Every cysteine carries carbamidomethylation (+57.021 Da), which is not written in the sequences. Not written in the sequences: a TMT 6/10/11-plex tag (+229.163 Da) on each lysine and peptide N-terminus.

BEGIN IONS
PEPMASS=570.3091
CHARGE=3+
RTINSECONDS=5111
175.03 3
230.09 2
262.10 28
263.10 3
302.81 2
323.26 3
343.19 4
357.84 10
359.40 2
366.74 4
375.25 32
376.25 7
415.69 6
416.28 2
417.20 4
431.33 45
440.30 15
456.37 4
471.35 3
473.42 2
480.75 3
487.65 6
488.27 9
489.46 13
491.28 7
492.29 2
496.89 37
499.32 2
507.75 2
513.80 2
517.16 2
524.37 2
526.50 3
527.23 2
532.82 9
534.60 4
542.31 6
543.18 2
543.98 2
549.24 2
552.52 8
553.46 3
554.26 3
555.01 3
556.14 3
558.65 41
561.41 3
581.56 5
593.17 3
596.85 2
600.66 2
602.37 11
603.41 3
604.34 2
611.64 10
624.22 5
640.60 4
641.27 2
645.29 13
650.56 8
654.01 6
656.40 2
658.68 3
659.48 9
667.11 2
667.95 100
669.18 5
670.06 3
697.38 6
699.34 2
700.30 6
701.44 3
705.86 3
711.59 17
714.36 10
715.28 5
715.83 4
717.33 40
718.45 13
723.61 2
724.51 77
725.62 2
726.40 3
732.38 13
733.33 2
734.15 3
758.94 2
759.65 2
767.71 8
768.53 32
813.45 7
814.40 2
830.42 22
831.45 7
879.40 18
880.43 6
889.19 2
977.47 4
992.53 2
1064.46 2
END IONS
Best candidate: ETGQSFLDNILSR (99%)
Bonds covered: 9 of 12
Explained peaks: 175.03 y(1)+, 262.10 y(2)+, 375.25 y(3)+, 376.25 y(3)+ 13C, 415.69 y(7)++, 431.33 b(6)-H2O++, 440.30 b(6)++, 488.27 y(4)+, 489.46 y(8)++, 496.89 b(7)++, 532.82 y(9)++, 554.26 b(8)++, 602.37 y(5)+, 603.41 y(5)+ 13C, 611.64 b(9)++, 645.29 b(4)+, 667.95 b(10)++, 714.36 b(5)-H2O+, 717.33 y(6)+, 718.45 y(6)+ 13C, 724.51 b(11)++, 732.38 b(5)+, 733.33 b(5)+ 13C, 830.42 y(7)+, 831.45 y(7)+ 13C, 879.40 b(6)+, 880.43 b(6)+ 13C, 977.47 y(8)+, 992.53 b(7)+, 1064.46 y(9)+

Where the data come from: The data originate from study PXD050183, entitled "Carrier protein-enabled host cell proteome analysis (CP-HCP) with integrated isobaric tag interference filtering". Species sampled: Escherichia coli. Peptides were produced with trypsin as the protease. Instrument: Orbitrap Fusion, CID. The fragment scans are low resolution (about ±0.5 m/z).